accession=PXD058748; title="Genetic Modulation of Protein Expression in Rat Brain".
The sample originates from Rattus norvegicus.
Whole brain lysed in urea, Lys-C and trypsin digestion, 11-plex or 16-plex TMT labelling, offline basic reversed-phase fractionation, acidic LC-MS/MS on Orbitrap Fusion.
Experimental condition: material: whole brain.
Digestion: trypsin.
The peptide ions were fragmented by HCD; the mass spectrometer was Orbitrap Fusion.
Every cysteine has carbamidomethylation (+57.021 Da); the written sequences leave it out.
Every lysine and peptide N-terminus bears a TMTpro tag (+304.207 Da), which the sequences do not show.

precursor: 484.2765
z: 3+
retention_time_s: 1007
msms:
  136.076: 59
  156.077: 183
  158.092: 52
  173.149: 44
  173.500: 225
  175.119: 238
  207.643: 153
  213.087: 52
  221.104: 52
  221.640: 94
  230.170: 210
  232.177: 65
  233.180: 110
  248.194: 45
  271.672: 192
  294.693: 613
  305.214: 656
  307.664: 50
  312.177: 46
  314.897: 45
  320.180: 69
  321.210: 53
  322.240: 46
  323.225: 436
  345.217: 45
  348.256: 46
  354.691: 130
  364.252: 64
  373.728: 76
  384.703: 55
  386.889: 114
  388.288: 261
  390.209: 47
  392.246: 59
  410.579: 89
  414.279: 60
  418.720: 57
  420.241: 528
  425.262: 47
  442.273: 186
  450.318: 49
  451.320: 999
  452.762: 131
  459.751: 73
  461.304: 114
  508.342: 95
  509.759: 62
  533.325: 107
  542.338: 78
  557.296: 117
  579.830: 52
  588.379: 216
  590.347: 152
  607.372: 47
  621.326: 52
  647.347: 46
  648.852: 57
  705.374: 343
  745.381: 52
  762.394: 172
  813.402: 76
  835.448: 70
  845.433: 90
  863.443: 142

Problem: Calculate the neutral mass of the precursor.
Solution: Result 1449.808 Da; calc: (m/z − 1.00728) × 3.

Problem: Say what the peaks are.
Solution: 451.320 -> y(1) | 588.379 -> y(2) | 294.693 -> y(2)++ | 345.217 -> y(3)++ | 373.728 -> y(4)++ | 459.751 -> y(6)++ | 420.241 -> b(1) | 533.325 -> b(2) | 590.347 -> b(3) | 705.374 -> b(4) | 762.394 -> b(5) | 863.443 -> b(6) | 845.433 -> b(6)-H2O | 392.246 -> a(1) | 835.448 -> a(6) | 305.214 -> intact tag

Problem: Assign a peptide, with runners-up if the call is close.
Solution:
- DIGDGTHK (0.99)

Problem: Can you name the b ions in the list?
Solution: b1, b2, b3, b4, b5 and b6.